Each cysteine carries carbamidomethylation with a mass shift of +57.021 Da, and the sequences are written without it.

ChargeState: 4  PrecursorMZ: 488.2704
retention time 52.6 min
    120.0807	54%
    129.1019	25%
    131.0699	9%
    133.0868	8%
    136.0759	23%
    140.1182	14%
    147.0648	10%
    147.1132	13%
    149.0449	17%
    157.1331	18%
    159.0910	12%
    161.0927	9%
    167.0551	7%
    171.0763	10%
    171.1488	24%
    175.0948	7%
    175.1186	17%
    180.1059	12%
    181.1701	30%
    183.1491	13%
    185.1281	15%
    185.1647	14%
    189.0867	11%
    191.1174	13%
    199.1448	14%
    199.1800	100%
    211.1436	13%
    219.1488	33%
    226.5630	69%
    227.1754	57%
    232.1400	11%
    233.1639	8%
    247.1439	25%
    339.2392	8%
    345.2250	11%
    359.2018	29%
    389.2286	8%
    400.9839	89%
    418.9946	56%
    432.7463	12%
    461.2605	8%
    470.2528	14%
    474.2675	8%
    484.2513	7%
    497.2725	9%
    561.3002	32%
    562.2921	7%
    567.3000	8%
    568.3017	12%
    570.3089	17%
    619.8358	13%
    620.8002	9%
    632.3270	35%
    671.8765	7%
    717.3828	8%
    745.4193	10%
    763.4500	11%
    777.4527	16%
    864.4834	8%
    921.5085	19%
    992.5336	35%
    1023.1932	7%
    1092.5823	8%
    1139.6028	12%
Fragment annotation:
175.12 y1 +R
232.14 y2 +G
345.23 y3 +L
474.27 y4 +E
561.30 y5 +S
632.33 y6 +A
745.42 y7 +L
185.13 b2 +IA
1092.58 b10
157.13 a2
First choice: IAEIHAEKAEILASELGR, high, 90%
Monoisotopic mass: 1949.0582 Da
Matched intensity: 13%
Bond coverage: 9 of 17
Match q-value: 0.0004
Probably mixed in: IIVFAGSPIKYEK (3+), giving y1 147.11, b2 227.18, y6 777.45, y7 864.48, y8 921.51, y9 992.53, y10 1139.60

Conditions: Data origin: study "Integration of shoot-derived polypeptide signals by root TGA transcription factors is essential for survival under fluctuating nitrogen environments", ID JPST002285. The sample material stems from Arabidopsis thaliana. Protease: trypsin. Which instrument and fragmentation? Orbitrap Exploris 480 and HCD.